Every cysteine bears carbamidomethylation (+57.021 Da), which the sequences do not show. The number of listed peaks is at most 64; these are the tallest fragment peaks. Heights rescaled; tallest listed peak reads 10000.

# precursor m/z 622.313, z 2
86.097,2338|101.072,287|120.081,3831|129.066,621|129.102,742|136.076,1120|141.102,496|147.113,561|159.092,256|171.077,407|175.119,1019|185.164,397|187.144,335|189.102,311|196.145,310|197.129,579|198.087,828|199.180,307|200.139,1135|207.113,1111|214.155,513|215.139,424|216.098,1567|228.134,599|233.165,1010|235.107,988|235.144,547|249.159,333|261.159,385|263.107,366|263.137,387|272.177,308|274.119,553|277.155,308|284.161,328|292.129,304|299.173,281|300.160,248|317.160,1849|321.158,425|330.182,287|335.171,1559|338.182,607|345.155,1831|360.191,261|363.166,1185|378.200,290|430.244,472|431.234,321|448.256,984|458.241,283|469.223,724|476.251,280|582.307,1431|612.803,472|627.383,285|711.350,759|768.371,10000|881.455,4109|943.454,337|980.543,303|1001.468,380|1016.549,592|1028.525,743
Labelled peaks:
* 86.097 = imm. L/I
* 101.072 = a2
* 120.081 = imm. F
* 129.066 = b2
* 136.076 = imm. Y
* 175.119 = y1
* 198.087 = b3-H2O
* 207.113 = internal-SF-CO
* 216.098 = b3
* 233.165 = internal-FI-CO
* 235.107 = internal-SF
* 261.159 = internal-FI
* 274.119 = internal-GSF-H2O
* 292.129 = internal-GSF
* 321.158 = y2-NH3
* 335.171 = a4
* 338.182 = y2
* 345.155 = b4-H2O
* 363.166 = b4
* 448.256 = a5
* 458.241 = b5-H2O
* 469.223 = y3
* 476.251 = b5
* 582.307 = y4
* 711.350 = y5
* 768.371 = y6
* 881.455 = y7
* 1028.525 = y8
Best hit: AGSFIGELMYR 0.99
Bonds covered: 9 of 10 | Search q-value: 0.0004 | Source protein: Calcium-binding mitochondrial carrier protein Aralar1 (PSYICH_LOCUS9443, A0A9P0GAA9) | Organism: Psylliodes chrysocephalus

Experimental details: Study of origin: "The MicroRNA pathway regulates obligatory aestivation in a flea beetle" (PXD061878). Origin (species): Psylliodes chrysocephalus. Recorded for this sample: material: whole body, adult females (pool of 4). The protease here was trypsin. Acquired on Q Exactive with HCD.